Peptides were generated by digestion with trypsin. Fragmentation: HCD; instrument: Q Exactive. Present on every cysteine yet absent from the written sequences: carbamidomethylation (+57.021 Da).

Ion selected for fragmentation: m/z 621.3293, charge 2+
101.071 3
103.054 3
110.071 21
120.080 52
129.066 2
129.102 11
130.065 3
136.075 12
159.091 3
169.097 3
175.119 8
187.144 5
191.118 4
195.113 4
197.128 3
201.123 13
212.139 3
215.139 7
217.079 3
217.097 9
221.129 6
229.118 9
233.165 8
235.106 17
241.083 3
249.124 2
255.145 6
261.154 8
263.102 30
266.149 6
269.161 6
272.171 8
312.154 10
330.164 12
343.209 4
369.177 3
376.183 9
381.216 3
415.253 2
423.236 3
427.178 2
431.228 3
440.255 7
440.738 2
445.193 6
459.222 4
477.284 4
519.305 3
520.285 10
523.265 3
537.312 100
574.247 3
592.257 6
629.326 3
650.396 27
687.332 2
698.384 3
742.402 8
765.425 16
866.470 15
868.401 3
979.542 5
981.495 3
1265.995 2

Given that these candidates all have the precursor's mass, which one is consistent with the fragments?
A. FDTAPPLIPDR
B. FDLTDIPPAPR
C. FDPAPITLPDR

Candidate B.

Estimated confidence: 99%
Explained peaks:
  175.119 y1 +R
  272.171 y2 +P
  343.209 y3 +A
  440.255 y4 +P
  537.312 y5 +P
  269.161 y5^2
  650.396 y6 +I
  765.425 y7 +D
  866.470 y8 +T
  979.542 y9 +L
  263.102 b2 +FD
  376.183 b3 +L
  592.257 b5 +TD
  255.145 y2-17
  423.236 y4-17
  520.285 y5-17
  459.222 b4-18
  574.247 b5-18
  687.332 b6-18
  235.106 a2
  169.097 int PA
  187.144 int LT-28
  195.113 int PP
  197.128 int LT-18
  201.123 int DL-28
  215.139 int LT
  217.079 int TD
  229.118 int DL
  266.149 int PPA
  312.154 int DLT-18
  330.164 int DLT
  445.193 int DLTD
  120.080 imm F